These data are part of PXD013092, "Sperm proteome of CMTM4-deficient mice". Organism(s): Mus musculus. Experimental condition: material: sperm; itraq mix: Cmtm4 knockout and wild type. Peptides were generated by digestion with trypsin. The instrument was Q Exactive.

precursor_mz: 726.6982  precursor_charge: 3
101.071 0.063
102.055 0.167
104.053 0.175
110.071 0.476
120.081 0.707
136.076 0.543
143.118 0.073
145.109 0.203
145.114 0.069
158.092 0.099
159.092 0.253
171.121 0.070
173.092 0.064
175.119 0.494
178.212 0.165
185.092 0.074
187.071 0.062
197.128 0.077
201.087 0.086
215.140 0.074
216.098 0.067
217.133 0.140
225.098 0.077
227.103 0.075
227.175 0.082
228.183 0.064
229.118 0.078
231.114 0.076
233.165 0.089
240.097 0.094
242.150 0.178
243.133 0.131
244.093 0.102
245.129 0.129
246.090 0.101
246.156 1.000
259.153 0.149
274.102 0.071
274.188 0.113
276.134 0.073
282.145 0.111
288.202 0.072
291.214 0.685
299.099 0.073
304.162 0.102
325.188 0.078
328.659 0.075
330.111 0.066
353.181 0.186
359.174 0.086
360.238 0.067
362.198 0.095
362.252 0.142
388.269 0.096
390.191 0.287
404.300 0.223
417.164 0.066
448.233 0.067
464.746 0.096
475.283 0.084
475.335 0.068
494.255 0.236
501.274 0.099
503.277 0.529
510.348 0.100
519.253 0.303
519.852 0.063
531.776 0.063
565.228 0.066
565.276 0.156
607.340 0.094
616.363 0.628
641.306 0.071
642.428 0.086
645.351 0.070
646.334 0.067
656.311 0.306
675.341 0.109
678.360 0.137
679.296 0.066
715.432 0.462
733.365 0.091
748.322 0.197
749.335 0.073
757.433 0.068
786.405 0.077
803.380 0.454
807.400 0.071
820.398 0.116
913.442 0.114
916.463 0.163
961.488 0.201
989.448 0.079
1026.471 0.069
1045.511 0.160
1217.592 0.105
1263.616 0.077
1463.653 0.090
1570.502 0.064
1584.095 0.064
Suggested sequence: [iTRAQ4plex]-NMLLVMDTAEIFHSADAR
ID confidence: 0.99
Modified residues: an iTRAQ 4-plex tag on the N-terminus
Monoisotopic mass: 2177.0731 Da
Error: -0.1 ppm
Explained intensity: 52%
Backbone bonds with an ion: 13 of 17
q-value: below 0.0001
Taxon: Mus musculus
Precursor neutral mass: 2177.073 Da
Stretches of unproven order: M6-D7, T8-A9, S14-D16
Annotation:
- y1+, 175.119
- y2+, 246.156
- y5+, 519.253
- y6+, 656.311
- y6++, 328.659
- y7+, 803.380
- y8+, 916.463
- y9+, 1045.511
- y11+, 1217.592
- y13+, 1463.653
- b1+, 259.153
- b2+, 390.191
- b3+, 503.277
- b4+, 616.363
- b5+, 715.432
- b7+, 961.488
- y1-NH3+, 158.092
- a2+, 362.198
- a3+, 475.283
- internal TA, 173.092
- internal AD, 187.071
- internal AE, 201.087
- internal EI-CO, 215.140
- internal HS, 225.098
- internal LL, 227.175
- internal VM, 231.114
- internal EI, 243.133
- internal SAD, 274.102
- internal DTAE, 417.164
- E immonium, 102.055
- M immonium, 104.053
- H immonium, 110.071
- F immonium, 120.081
- whole tag, 145.109